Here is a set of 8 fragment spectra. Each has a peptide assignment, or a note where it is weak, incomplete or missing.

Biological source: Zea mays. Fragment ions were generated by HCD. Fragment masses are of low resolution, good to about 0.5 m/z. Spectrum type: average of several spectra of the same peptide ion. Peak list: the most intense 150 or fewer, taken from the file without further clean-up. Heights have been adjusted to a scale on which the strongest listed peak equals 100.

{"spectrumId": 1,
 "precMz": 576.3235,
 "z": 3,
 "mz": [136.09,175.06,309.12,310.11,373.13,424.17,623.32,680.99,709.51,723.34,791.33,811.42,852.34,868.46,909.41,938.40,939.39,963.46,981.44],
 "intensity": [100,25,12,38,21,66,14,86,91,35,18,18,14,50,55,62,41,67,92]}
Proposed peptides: {"VIPGPGDKPMIVVNYK": "90%"}
Interpreted peaks: 136.09 Y immonium, 310.11 y2+ or b3+, 424.17 y3+, 623.32 y11-H2O++, 680.99 y12++, 709.51 y13++ or b14++, 791.33 b15++, 963.46 y8+

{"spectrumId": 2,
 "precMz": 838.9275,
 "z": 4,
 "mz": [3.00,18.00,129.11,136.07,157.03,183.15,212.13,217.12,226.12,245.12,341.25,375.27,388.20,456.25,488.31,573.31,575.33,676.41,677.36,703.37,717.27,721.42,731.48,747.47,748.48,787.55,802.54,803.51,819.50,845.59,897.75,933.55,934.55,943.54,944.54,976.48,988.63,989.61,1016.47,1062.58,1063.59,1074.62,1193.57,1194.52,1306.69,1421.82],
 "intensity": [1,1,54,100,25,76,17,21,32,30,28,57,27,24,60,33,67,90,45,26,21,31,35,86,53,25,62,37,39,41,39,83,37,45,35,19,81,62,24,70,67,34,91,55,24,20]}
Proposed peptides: {"VGVQYLAAWLAGSGSVPLYNLMEDAATAEISR": "90%"}
Interpreted peaks: 129.11 a2+, 136.07 Y immonium, 157.03 b2+, 375.27 y3+, 575.33 y5+, 676.41 y6+, 677.36 y6+ 13C, 731.48 b7+, 747.47 y7+, 748.48 y7+ 13C, 802.54 b8+, 803.51 b8+ 13C, 897.75 y16++, 933.55 y9+, 934.55 y9+ 13C, 988.63 b9+, 989.61 b9+ 13C, 1062.58 y10+, 1193.57 y11+, 1194.52 y11+ 13C, 1306.69 y12+

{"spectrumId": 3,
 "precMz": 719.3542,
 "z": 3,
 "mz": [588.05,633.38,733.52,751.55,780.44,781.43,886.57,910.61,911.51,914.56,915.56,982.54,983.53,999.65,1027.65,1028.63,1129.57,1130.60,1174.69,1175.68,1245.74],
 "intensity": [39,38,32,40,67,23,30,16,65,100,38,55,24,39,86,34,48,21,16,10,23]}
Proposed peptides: {"RPGPIETYIFAMFNEDQK": "90%"}
Interpreted peaks: 588.05 b10++, 633.38 y5+, 733.52 b7-H2O+, 751.55 b7+, 780.44 y6+, 781.43 y6+ 13C, 911.51 y7+, 914.56 b8+, 915.56 b8+ 13C, 982.54 y8+, 983.53 y8+ 13C, 1027.65 b9+, 1028.63 b9+ 13C, 1129.57 y9+, 1130.60 y9+ 13C, 1174.69 b10+, 1175.68 b10+ 13C, 1245.74 b11+

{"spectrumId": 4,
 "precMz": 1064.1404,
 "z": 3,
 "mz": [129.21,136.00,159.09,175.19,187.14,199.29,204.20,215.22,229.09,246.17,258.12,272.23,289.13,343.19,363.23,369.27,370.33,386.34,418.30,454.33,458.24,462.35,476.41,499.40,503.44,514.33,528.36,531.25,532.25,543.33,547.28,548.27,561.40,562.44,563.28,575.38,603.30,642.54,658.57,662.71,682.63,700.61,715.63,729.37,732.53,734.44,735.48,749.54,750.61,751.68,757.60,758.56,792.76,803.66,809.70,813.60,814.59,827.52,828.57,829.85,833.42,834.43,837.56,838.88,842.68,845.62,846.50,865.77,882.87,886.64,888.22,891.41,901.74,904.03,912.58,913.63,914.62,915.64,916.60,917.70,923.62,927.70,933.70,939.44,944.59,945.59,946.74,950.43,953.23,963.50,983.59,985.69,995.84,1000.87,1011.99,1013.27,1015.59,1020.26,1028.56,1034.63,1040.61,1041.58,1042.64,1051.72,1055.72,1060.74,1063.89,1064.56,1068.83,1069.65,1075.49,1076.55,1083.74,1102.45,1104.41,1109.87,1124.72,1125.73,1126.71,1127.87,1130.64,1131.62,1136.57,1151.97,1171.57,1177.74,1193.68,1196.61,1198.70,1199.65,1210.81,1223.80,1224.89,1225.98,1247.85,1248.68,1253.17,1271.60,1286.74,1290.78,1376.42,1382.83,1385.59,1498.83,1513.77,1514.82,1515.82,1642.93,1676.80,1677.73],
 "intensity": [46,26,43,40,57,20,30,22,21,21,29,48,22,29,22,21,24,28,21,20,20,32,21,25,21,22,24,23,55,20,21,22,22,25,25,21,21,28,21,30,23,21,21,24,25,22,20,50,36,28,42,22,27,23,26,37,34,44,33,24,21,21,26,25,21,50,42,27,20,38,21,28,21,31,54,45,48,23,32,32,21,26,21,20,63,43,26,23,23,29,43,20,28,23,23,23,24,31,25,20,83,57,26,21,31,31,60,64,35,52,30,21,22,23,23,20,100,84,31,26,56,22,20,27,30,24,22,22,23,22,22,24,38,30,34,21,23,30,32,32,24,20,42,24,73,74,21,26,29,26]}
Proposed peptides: {"RYPN(deam)AEIVWC(cam)QEEPMN(deam)MGAYSYINPR": "90%", "RYPN(deam)AEIVWC(cam)Q(deam)EEPMNMGAYSYINPR": "10%"}
Same sequence; the site is what is uncertain.
Interpreted peaks (first sequence): 129.21 a1+, 159.09 W immonium, 175.19 y1+, 272.23 y2+, 369.27 y3-NH3+, 386.34 y3+, 499.40 y4+, 514.33 b4-H2O+, 532.25 b4+, 575.38 a5+, 603.30 b5+, 732.53 b6+ or y6-NH3+, 749.54 y6+, 827.52 b7-H2O+, 838.88 b13++, 845.62 b7+, 912.58 y7+, 944.59 b8+, 945.59 b8+ 13C, 953.23 b15++, 983.59 y8+, 1040.61 y9+, 1041.58 y9+ 13C, 1130.64 b9+, 1131.62 b9+ 13C, 1171.57 y10+, 1286.74 y11+, 1290.78 b10+, 1676.80 b13+, 1677.73 b13+ 13C

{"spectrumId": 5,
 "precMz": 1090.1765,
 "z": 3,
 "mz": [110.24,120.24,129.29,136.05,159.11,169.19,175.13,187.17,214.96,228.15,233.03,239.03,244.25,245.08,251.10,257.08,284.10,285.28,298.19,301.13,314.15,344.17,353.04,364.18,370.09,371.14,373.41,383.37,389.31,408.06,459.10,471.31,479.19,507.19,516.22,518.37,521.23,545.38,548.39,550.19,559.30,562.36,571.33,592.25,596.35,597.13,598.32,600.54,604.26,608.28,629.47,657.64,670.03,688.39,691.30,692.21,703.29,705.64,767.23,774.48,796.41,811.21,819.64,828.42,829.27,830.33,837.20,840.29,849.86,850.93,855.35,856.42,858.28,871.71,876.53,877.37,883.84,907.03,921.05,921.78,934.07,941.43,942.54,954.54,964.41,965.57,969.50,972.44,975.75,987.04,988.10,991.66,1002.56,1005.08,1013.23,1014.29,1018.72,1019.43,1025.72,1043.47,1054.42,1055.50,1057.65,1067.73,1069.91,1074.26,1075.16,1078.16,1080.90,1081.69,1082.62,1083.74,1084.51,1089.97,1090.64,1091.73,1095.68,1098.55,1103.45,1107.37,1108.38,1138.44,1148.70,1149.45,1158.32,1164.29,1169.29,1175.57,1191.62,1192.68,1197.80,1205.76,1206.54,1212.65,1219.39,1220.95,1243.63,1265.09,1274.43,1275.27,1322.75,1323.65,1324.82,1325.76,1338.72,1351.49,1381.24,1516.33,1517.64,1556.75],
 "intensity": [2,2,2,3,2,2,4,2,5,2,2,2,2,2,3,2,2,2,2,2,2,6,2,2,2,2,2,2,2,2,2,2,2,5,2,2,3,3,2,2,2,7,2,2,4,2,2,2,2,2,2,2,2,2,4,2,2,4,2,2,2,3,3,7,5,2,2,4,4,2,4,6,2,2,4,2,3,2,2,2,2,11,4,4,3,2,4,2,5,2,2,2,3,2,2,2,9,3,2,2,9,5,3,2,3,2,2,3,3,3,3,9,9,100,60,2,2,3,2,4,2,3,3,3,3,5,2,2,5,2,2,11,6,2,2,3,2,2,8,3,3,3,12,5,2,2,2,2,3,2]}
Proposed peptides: {"VDEYITHNMN(deam)LADINDAFHLLHEGGC(cam)LR": "85%", "VDEYITHN(deam)MNLADINDAFHLLHEGGC(cam)LR": "10%"}
Same sequence; the site is what is uncertain.
Interpreted peaks (first sequence): 120.24 F immonium, 136.05 Y immonium, 175.13 y1+, 344.17 b3+, 479.19 a4+, 507.19 b4+, 562.36 y5+, 596.35 y10++, 670.03 y11++, 691.30 y6+, 692.21 y6+ 13C, 828.42 y7+, 829.27 y7+ 13C, 876.53 y15++, 934.07 y16++, 941.43 y8+, 942.54 y8+ 13C, 969.50 y17++, 972.44 b8+, 1054.42 y9+, 1055.50 y9+ 13C, 1083.74 y19++, 1084.51 p-H2O+++, 1103.45 b9+, 1191.62 y10+, 1192.68 y10+ 13C, 1274.43 y22++, 1338.72 y11+, 1517.64 b13+

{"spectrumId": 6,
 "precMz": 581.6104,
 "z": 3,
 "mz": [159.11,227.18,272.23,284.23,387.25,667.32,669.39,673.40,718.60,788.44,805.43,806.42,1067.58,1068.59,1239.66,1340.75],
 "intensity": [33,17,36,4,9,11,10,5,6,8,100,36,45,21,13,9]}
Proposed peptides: {"SALMTTAYVHDNTYR": "90%"}
Interpreted peaks: 159.11 b2+, 272.23 b3+, 788.44 y6-NH3+, 805.43 y6+, 806.42 y6+ 13C, 1067.58 y8+, 1068.59 y8+ 13C, 1239.66 y10+, 1340.75 y11+

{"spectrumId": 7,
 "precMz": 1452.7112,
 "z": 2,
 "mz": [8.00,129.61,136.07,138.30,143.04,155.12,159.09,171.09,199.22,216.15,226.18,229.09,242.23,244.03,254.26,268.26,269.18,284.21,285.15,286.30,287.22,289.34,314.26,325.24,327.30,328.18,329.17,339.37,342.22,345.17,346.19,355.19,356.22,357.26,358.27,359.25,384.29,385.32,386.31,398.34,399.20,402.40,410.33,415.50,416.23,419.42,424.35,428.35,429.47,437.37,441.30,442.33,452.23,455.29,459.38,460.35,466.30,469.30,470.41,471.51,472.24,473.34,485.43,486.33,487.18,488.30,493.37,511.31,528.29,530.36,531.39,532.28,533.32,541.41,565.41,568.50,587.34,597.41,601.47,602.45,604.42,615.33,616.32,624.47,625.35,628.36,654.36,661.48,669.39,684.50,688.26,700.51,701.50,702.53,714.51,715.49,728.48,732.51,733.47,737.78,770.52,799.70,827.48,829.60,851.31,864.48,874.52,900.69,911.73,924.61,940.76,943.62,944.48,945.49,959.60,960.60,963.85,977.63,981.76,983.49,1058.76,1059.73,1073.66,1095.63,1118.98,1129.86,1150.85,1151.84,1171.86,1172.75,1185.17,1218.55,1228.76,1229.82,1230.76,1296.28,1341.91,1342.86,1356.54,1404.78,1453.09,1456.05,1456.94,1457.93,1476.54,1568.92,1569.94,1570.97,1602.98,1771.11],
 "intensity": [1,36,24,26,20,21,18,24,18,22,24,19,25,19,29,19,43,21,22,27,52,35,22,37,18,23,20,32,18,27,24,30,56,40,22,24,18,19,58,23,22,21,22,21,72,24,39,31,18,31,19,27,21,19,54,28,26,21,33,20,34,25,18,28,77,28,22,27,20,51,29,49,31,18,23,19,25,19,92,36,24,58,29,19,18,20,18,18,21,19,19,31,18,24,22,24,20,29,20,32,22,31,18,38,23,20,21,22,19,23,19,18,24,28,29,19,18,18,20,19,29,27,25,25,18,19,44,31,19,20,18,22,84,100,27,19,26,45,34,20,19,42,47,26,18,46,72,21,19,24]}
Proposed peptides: {"SGAAVSMPGMMDTVLN(deam)LGLNDEVAAGLAAK": "50%", "SGAAVSMPGMMDTVLNLGLN(deam)DEVAAGLAAK": "45%"}
Same sequence; the site is what is uncertain.
Interpreted peaks (first sequence): 216.15 b3+, 269.18 b4-H2O+, 287.22 b4+, 289.34 y3+, 385.32 y4-NH3+, 386.31 b5+, 402.40 y4+, 442.33 y5-NH3+, 455.29 b6-H2O+, 459.38 y5+, 473.34 b6+, 530.36 y6+, 601.47 y7+, 602.45 y7+ 13C, 604.42 b7+, 700.51 y8+, 829.60 y9+, 944.48 y10+, 1058.76 y11+, 1171.86 y12+, 1218.55 b13-H2O+, 1228.76 y13+, 1341.91 y14+, 1456.94 y15+, 1457.93 y15+ 13C, 1569.94 y16+, 1570.97 y16+ 13C

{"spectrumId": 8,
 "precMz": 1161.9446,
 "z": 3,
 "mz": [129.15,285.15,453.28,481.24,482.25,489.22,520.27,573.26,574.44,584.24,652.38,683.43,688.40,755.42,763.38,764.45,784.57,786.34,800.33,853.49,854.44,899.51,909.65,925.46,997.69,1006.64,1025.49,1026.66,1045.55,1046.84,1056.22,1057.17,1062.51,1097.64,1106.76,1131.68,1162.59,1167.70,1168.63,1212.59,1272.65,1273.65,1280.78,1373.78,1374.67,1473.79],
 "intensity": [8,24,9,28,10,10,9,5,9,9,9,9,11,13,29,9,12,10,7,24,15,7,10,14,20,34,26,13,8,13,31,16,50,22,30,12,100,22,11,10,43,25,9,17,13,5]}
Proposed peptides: {"RQPVGPKPGFM(ox)VEGATLETVTPIPYDVVNDLK": "90%"}
Interpreted peaks: 285.15 b2+, 453.28 a4+, 481.24 b4+, 482.25 b4+ 13C, 489.22 y4+, 520.27 b5-H2O+, 763.38 b7+, 764.45 b7+ 13C, 784.57 b15++, 997.69 b19-H2O++, 1006.64 b19++, 1045.55 y9-NH3+, 1056.22 b20++, 1062.51 y9+, 1097.64 b21-H2O++, 1106.76 b21++, 1272.65 y11+, 1273.65 y11+ 13C, 1373.78 y12+, 1374.67 y12+ 13C, 1473.79 y27++